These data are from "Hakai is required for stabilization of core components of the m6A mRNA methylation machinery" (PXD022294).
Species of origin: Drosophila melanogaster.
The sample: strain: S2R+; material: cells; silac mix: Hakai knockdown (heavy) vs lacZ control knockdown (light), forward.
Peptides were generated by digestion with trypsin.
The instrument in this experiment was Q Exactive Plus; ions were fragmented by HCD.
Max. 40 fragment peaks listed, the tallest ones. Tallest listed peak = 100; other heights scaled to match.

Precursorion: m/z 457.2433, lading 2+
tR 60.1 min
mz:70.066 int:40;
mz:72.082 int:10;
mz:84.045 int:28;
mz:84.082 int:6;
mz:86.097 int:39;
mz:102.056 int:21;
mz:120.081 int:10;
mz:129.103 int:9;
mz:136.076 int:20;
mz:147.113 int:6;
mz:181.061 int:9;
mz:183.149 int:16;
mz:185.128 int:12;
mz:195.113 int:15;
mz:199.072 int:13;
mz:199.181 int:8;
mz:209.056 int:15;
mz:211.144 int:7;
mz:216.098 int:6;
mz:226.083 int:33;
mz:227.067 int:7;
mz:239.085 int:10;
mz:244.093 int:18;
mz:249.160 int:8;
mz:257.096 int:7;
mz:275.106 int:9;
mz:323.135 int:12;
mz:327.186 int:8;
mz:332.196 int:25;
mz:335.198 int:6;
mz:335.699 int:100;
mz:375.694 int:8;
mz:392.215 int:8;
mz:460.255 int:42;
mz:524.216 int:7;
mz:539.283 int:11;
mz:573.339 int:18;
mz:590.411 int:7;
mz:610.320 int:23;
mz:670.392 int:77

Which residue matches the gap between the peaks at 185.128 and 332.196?
The gap amounts to 147.068; the matching residue is phenylalanine (F) at residue mass 147.068.

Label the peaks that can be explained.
{"70.066": "imm(P)", "84.045": "imm(E-H2O)", "86.097": "imm(L/I)", "102.056": "a1", "120.081": "imm(F)", "183.149": "internal-PL-CO", "185.128": "y1", "211.144": "internal-PL", "216.098": "a2", "226.083": "b2-H2O", "227.067": "b2-NH3", "244.093": "b2", "323.135": "b3-H2O", "327.186": "y5-NH3^2", "332.196": "y2", "335.699": "y5^2", "460.255": "y3", "573.339": "y4", "670.392": "y5"}

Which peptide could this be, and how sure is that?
{"ENPLQFR(+10)": "99%"}